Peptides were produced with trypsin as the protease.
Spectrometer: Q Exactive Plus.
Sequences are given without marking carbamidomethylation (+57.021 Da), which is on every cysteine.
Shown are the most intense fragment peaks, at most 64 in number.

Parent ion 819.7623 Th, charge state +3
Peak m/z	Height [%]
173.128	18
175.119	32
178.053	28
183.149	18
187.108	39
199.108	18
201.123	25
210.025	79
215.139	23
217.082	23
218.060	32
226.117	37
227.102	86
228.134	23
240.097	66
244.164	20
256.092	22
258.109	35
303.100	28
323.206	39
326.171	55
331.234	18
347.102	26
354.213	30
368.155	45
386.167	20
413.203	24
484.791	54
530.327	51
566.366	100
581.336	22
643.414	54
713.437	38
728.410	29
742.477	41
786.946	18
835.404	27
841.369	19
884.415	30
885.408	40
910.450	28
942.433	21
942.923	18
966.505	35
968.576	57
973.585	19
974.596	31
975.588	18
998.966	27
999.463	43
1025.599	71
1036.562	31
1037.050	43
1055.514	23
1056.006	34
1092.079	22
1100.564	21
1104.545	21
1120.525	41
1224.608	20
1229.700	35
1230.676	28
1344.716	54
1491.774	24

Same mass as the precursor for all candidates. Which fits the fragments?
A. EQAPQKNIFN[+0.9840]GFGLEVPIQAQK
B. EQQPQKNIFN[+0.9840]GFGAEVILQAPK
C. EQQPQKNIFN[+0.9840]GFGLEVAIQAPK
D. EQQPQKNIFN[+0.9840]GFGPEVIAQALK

Select D (EQQPQKNIFN[+0.9840]GFGPEVIAQALK). Number of matched b and y ions: 4 for A, 11 for B, 11 for C and 13 for D.

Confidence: 95%
Peak labels: 240.097 b2-H2O, 258.109 b2, 326.171 internal-PEV, 331.234 y3, 354.213 internal-PQK, 368.155 b3-H2O, 386.167 b3, 484.791 y9²⁺, 530.327 y5, 581.336 internal-PQKNI, 643.414 y6, 728.410 internal-PQKNIF, 742.477 y7, 835.404 b7-H2O, 966.505 b8, 968.576 y9, 1025.599 y10, 1036.562 y19²⁺, 1055.514 b19-NH3²⁺, 1092.079 y20-NH3²⁺, 1344.716 y13, 1491.774 y14